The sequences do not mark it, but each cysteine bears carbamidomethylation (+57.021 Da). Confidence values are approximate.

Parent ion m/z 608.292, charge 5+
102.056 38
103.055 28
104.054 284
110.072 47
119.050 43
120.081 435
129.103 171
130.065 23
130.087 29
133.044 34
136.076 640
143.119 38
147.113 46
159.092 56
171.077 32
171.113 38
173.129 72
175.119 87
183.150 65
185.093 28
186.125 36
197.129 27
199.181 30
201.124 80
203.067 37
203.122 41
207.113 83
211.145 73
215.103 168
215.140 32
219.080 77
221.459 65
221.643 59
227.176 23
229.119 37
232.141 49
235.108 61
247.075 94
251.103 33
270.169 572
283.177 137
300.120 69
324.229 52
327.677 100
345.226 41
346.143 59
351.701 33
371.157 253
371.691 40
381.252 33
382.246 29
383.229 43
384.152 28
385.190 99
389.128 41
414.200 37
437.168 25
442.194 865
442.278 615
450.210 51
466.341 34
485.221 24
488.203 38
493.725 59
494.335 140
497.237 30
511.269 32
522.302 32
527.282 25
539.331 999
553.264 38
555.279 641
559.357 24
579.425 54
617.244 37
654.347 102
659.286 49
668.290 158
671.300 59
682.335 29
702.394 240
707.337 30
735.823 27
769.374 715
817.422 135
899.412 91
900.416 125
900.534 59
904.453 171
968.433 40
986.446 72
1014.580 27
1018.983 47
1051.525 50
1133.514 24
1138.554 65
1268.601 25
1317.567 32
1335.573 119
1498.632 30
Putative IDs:
#1 [Acetyl]-SGDAAIVDMVPGKPMCVESFSDYPPLGR (confidence 0.90)
PTMs: acetylation on the N-terminus; Monoisotopic mass: 3036.4031 Da; Share of listed intensity explained: 54%; Order not fixed by the main ion series: S1-V10, P11-E18
Fragment annotation: 102.056 = a1, 104.054 = Imm-M, 120.081 = Imm-F, 133.044 = Imm-C(cam), 136.076 = Imm-Y, 143.119 = internal LG-CO, 171.113 = internal LG, 175.119 = y1, 183.150 = internal PL-CO, 186.125 = internal GK, 197.129 = internal VP, 201.124 = internal VE-CO, 203.067 = internal SD, 207.113 = internal SF-CO, 211.145 = internal PL, 215.103 = internal VD, 219.080 = internal DM-CO, 221.643 = y4^2+, 229.119 = internal VE, 232.141 = y2, 235.108 = internal SF, 247.075 = internal DM, 270.169 = y5^2+, 283.177 = internal PGK, 345.226 = y3, 346.143 = internal VDM, 351.701 = y6^2+, 382.246 = internal VPGK, 385.190 = internal MVPG, 437.168 = internal SFSD, 442.278 = y4, 488.203 = internal PMCV, 511.269 = internal PGKPM, 522.302 = y5-NH3, 539.331 = y5, 617.244 = internal PMCVE, 671.300 = internal PGKPMC, 682.335 = b14-NH3^2+, 702.394 = y6, 817.422 = y7, 904.453 = y8, 1018.983 = y18^2+, 1051.525 = y9, 1138.554 = y10

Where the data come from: Sample origin: Homo sapiens. The sample: material: bladder tissue; method: LC-MS/MS, Q Exactive HF. The protein sample was treated with trypsin for digestion. The method of fragmentation was HCD.